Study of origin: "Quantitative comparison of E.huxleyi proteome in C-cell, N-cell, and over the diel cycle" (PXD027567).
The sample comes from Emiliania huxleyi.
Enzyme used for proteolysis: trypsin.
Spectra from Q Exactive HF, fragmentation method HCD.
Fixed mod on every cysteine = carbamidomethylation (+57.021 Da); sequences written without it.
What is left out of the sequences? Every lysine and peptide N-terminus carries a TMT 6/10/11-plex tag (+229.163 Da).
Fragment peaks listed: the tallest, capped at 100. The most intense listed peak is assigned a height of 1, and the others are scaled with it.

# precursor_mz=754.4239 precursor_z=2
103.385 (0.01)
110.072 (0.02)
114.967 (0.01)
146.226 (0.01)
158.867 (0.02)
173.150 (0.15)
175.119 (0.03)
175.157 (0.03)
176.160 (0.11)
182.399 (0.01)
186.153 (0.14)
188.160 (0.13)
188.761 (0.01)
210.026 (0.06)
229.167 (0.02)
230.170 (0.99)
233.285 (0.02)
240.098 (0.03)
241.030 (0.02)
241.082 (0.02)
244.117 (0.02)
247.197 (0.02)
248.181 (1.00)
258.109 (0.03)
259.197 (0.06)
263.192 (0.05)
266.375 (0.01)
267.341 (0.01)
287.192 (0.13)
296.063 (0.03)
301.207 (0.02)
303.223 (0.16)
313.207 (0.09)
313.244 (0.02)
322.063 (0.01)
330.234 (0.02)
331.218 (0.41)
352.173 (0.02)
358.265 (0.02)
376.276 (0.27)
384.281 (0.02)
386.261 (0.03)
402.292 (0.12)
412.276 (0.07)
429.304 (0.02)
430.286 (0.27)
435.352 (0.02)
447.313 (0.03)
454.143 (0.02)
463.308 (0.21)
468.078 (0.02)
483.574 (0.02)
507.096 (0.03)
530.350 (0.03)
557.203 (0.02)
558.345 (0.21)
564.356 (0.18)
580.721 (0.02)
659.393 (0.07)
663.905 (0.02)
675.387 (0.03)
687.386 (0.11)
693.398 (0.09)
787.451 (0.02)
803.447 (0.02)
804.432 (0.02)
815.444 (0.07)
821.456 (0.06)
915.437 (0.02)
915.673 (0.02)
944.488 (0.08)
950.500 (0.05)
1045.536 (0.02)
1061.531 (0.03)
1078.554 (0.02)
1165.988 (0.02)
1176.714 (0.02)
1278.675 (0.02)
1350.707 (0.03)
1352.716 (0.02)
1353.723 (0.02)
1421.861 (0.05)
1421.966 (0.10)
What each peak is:
230.170	tag ion
303.223	a1
331.218	b1
358.265	y1-18
376.276	y1
402.292	a2
412.276	b2-18
430.286	b2
463.308	y2
530.350	a3
558.345	b3
564.356	y3
659.393	a4
675.387	y4-18
687.386	b4
693.398	y4
787.451	a5
803.447	y5-18
804.432	y5-17
815.444	b5
821.456	y5
944.488	b6
950.500	y6
1045.536	b7
1061.531	y7-17
1078.554	y7
Best match: TVQEQETSK (very high)
Modifications: only the fixed ones | Formula: C58[13C]8H112N14[15N]2O23 | Calculated mass: 1506.8295 Da | Precursor mass error: +2.5 ppm | Share of listed intensity explained: 55% | Bond coverage: 8 of 8 | Observed mass: 1506.833 Da